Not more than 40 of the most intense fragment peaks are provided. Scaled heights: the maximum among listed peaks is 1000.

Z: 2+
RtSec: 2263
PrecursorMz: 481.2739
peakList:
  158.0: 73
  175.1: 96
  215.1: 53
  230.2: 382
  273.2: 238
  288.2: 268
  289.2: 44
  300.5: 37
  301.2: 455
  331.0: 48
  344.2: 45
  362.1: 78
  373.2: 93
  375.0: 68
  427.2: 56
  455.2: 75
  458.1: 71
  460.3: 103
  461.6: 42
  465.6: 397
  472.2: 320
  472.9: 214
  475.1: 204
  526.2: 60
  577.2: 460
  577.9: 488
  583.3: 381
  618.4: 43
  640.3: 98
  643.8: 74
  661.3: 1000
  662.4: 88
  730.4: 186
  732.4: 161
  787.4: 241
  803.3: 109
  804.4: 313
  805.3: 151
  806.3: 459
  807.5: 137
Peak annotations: 158.0 y1-NH3, 175.1 y1, 215.1 y2-NH3, 273.2 a1, 301.2 b1, 331.0 y6++, 362.1 y3-NH3, 427.2 a3, 455.2 b3, 472.2 prec-H2O++, 583.3 b4, 661.3 y6, 662.4 y6 iso1, 730.4 b5, 787.4 b6
Peptide candidates:
  (+229.16)-APGQFGR 0.98
Intensity explained: 43%
Backbone bonds with an ion: 5 of 6
Neutral mass: 960.533 Da
Residues whose order the peaks leave open: P2-G3

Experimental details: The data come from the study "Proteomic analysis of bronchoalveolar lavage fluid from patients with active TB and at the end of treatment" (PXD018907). Organism: Homo sapiens. Conditions of this sample: material: bronchoalveolar lavage fluid supernatant; mixed groups: active TB pretreatment and end of treatment in one TMT set; extract: albumin and IgG depleted, C18 StageTip fractionated peptides; fraction: fraction 3. The digesting enzyme was trypsin. MS/MS on Orbitrap Fusion Lumos, fragmentation by CID. Fragment masses are of low resolution, good to about 0.5 m/z.